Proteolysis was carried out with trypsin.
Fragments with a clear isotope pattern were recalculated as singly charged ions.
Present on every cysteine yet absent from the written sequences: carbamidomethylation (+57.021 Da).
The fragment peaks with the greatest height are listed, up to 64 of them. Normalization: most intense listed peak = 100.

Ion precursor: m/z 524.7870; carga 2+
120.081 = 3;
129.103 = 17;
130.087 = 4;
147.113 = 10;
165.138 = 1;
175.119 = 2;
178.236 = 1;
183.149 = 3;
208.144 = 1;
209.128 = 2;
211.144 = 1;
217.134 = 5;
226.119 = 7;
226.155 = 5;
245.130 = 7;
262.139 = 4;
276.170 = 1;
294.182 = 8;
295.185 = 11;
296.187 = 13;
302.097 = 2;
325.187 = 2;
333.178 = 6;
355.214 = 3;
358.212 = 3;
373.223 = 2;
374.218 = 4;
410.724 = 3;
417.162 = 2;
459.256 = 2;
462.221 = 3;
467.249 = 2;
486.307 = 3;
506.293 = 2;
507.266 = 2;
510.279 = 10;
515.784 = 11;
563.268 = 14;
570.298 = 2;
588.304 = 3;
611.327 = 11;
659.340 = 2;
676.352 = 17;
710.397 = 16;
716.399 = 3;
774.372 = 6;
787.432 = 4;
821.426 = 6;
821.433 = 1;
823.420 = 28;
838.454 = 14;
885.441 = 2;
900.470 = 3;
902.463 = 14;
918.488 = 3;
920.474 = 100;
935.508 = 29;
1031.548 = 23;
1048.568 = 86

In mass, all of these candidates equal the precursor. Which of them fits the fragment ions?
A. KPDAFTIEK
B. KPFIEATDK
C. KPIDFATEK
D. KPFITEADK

D
Per candidate, the matched b and y ions number 5 for A, 11 for B, 5 for C and 15 for D.

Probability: 0.99
Peak identities:
120.081  immonium F
129.103  y1-18
130.087  y1-17
147.113  y1
208.144  b2-18
209.128  b2-17
217.134  int PF-28
226.155  b2
245.130  int PF
262.139  y2
294.182  b5^2+
333.178  y3
355.214  b3-18
358.212  int PFI
373.223  b3
417.162  int TEAD
462.221  y4
486.307  b4
515.784  precursor-18^2+
563.268  y5
588.304  int PFITE
659.340  int PFITEA
676.352  y6
716.399  b6
787.432  b7
823.420  y7
885.441  b8-17
902.463  b8
920.474  y8
1048.568  precursor